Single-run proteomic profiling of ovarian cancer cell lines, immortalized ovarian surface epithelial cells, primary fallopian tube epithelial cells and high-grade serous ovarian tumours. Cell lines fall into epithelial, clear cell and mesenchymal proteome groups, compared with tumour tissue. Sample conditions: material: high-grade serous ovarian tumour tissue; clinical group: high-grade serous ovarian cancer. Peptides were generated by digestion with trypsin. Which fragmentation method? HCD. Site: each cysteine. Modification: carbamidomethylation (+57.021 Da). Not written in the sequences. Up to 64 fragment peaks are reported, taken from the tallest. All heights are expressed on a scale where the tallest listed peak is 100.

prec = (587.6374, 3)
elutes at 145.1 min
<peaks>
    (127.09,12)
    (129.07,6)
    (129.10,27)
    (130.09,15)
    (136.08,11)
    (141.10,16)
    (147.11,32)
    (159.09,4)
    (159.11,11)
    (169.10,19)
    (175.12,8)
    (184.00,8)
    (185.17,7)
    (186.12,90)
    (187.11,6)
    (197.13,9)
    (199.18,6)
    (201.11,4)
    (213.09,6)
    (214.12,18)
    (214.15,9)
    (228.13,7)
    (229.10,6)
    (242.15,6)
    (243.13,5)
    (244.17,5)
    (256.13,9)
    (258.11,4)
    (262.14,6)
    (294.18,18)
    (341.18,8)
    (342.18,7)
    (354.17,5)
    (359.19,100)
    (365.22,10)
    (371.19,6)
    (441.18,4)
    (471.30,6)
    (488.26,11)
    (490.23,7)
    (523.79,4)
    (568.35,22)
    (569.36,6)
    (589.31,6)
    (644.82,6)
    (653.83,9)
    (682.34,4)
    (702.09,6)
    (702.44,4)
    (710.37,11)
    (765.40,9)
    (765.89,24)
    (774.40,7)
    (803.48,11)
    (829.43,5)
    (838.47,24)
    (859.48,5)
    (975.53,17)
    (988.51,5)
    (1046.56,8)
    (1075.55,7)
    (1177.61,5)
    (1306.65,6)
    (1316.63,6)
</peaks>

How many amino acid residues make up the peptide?
Residue count: 16.

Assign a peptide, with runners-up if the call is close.
NVQIEMAHGTTTLAFK (99%)

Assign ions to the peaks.
y1-H2O at 129.10; y1-NH3 at 130.09; y1 at 147.11; a2 at 186.12; b2 at 214.12; internal QI-CO at 214.15; internal VQ at 228.13; internal QI at 242.15; internal IE at 243.13; y2 at 294.18; b3 at 342.18; y3 at 365.22; internal QIE at 371.19; y9^2+ at 488.26; y10^2+ at 523.79; y11^2+ at 589.31; y12-H2O^2+ at 644.82; y12^2+ at 653.83; y13^2+ at 710.37; y14-H2O^2+ at 765.40; y14-NH3^2+ at 765.89; y14^2+ at 774.40; y8 at 838.47; y9 at 975.53; y10 at 1046.56; y11 at 1177.61; y12 at 1306.65

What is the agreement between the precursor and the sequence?
Using the theoretical m/z of 587.6382, one obtains an error of -1.3 ppm.

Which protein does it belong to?
Proteasome subunit beta type-8 (PSMB8, P28062), residues 64 to 79.

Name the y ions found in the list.
y1, y2, y3, y8, y9, y10, y11, y12, y13 and y14.